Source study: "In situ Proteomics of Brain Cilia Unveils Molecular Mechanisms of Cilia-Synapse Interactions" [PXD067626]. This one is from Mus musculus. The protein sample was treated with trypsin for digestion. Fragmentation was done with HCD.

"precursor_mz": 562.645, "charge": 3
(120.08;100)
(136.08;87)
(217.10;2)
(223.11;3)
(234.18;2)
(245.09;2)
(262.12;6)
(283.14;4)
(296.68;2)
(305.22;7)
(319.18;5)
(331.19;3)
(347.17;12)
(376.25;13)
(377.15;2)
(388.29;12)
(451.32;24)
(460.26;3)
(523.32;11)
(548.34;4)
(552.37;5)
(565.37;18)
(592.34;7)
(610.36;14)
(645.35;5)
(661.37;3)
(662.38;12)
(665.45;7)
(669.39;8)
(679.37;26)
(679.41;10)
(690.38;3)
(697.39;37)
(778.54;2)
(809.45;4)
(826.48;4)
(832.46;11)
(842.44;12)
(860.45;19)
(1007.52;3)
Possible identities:
1. [TMTpro]-AFSSYFNNK[TMTpro]: confident
Modified residues: a TMTpro tag on the N-terminus and a TMTpro tag on K9; Elemental formula: C66[13C]14H118N14[15N]4O21; Intensity explained: 80%; Protein's organism: Mus musculus; Observed mass: 1684.913 Da; Residues whose order the peaks leave open: none
Assigned peaks:
y1 451.32
y2 565.37
y3 679.41
y4 826.48
b1 376.25
b2 523.32
b3 610.36
b4 697.39
b5 860.45
b6 1007.52
y2-NH3 548.34
y3-NH3 662.38
y4-NH3 809.45
b3-H2O 592.34
b5-H2O 842.44
a4 669.39
a5 832.46
internal-FN 262.12
imm(F) 120.08
imm(Y) 136.08
intact tag 305.22